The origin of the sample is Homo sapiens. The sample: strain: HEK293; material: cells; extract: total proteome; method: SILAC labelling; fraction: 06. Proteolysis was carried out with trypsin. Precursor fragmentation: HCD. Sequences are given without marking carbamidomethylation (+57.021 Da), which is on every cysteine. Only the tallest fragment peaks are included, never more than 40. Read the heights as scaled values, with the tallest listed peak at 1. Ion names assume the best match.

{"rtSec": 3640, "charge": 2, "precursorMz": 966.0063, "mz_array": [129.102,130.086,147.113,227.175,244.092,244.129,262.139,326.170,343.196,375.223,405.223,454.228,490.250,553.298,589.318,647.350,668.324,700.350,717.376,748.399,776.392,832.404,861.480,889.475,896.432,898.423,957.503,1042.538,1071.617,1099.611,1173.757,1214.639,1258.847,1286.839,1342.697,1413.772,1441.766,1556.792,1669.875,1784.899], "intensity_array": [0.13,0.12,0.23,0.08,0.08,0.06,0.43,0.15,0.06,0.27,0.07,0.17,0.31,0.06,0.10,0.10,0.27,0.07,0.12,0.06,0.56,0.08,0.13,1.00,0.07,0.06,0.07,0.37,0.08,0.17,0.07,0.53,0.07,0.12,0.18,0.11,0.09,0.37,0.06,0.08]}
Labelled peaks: 147.113 is y1 | 262.139 is y2 | 375.223 is y3 | 490.250 is y4 | 589.318 is y5 | 717.376 is y6 | 832.404 is y7 | 1042.538 is y9 | 405.223 is b3 | 647.350 is b5 | 776.392 is b6 | 889.475 is b7 | 1099.611 is b9 | 1214.639 is b10 | 1342.697 is b11 | 1441.766 is b12 | 1556.792 is b13 | 1669.875 is b14 | 1784.899 is b15 | 129.102 is y1-H2O | 130.086 is y1-NH3 | 244.129 is y2-H2O | 700.350 is y6-NH3 | 748.399 is a6 | 861.480 is a7 | 1071.617 is a9 | 1413.772 is a12 | 957.503 is parent-NH3++ | 244.092 is internal DQ | 326.170 is internal PLD | 454.228 is internal PLDQ | 553.298 is internal PLDQV | 668.324 is internal PLDQVD
Plausible peptides:
1) TFRIEEIPLDQVDIDK | high, 99%
Monoisotopic mass: 1930.0048 Da
Source protein: Ubiquitin carboxyl-terminal hydrolase 7 (USP7, Q93009)
Neutral mass: 1929.998 Da
Order not shown by the fragments: T1-R3, I4-E5, P8-L9